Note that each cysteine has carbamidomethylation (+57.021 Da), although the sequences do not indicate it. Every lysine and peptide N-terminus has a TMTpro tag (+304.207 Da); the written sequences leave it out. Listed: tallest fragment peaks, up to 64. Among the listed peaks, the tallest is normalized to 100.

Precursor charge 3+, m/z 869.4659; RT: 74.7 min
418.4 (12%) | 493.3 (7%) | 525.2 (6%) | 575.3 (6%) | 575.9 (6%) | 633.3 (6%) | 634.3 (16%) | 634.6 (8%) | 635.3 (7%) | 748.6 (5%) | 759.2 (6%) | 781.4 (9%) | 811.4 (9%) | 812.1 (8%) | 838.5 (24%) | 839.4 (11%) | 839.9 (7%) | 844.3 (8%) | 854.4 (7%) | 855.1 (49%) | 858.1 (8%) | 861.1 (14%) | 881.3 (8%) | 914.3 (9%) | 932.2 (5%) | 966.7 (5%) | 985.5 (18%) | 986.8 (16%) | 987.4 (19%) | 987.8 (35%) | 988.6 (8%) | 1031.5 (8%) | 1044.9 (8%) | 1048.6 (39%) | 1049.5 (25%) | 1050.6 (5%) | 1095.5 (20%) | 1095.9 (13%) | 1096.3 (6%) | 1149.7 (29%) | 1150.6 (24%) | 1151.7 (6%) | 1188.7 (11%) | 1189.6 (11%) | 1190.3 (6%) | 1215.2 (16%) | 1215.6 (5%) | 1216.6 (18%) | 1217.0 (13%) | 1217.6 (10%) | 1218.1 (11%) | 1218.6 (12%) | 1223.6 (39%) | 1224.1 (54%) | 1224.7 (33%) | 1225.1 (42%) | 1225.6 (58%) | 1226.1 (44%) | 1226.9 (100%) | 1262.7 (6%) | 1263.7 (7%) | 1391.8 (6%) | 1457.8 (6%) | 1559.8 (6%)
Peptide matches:
#1 LTDFGFCAQITPEQSKR (prob. 99%)
PTMs: only the fixed ones
Elemental formula: C103[13C]14H186N26[15N]4O34S
Calculated mass: 2605.3820 Da
Precursor error: -2.3 ppm
Bond coverage: 11 of 16
Measured neutral mass: 2605.376 Da
Order taken from the database: C7-A8, P12-K16
Peak identities: 418.4 -> b1, 493.3 -> b6++, 575.3 -> y7++, 634.3 -> b3, 781.4 -> b4, 811.4 -> y11++, 838.5 -> b5, 839.4 -> b5 isotope, 985.5 -> b6, 987.4 -> y14++, 1031.5 -> y6-NH3, 1044.9 -> y15++, 1048.6 -> y6, 1049.5 -> y6 isotope, 1095.5 -> y16++, 1149.7 -> y7, 1150.6 -> y7 isotope, 1216.6 -> b8, 1217.0 -> b16++, 1262.7 -> y8, 1457.8 -> b10

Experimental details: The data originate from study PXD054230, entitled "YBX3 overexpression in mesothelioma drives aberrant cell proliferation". The biological source of the sample is Homo sapiens. OOPS (AGPC phase partition) interfaces and inputs solubilised in RapiGest, reduced, alkylated, trypsin digested, TMTpro labelled, high-pH reverse-phase fractionated; nano-LC C18 on Orbitrap Eclipse, DDA with TMT MS2/MS3. Sample conditions: material: cultured cells; mixed conditions: mesothelioma patient-derived cell lines 7T, 8T, 13T and healthy primary control cells. Peptides were generated by digestion with trypsin. Fragmentation | CID. Fragment tolerance: 0.5 m/z.